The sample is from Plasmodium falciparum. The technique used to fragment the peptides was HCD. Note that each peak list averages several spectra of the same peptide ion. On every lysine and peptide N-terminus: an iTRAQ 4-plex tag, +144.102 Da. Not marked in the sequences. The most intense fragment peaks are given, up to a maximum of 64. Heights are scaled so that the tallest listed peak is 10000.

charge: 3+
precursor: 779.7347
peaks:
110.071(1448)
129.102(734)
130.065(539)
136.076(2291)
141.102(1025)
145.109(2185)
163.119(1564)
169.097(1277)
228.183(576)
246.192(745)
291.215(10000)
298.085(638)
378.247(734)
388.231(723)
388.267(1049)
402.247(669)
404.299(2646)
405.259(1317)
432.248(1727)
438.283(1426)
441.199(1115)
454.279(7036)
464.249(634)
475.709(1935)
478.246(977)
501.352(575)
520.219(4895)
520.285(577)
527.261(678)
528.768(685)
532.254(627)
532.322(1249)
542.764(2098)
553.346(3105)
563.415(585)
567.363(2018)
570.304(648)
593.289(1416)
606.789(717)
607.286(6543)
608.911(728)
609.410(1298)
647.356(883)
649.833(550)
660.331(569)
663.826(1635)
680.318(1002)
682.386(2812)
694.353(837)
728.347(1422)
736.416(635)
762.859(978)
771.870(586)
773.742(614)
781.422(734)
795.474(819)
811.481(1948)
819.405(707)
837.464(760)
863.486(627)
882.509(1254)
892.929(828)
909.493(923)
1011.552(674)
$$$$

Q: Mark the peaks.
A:
m/z 291.215: y1
m/z 454.279: y2
m/z 607.286: b7^2
m/z 520.219: b3
m/z 553.346: y3
m/z 682.386: y4
m/z 136.076: imm Y
m/z 145.109: cleaved tag
m/z 542.764: b6^2
m/z 663.826: b8^2
m/z 728.347: b9^2
m/z 882.509: y6
m/z 762.859: b10-H2O^2
m/z 478.246: b5^2
m/z 909.493: y12^2
m/z 694.353: internal-YKEE
m/z 892.929: b12^2
m/z 795.474: y5
m/z 819.405: b11-H2O^2
m/z 1011.552: y7
m/z 402.247: internal-KE
m/z 771.870: b10^2

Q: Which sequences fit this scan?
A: MEDYKEEIESLEVYK (prob. 99%)

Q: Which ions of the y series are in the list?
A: y1, y2, y3, y4, y5, y6, y7 and y12.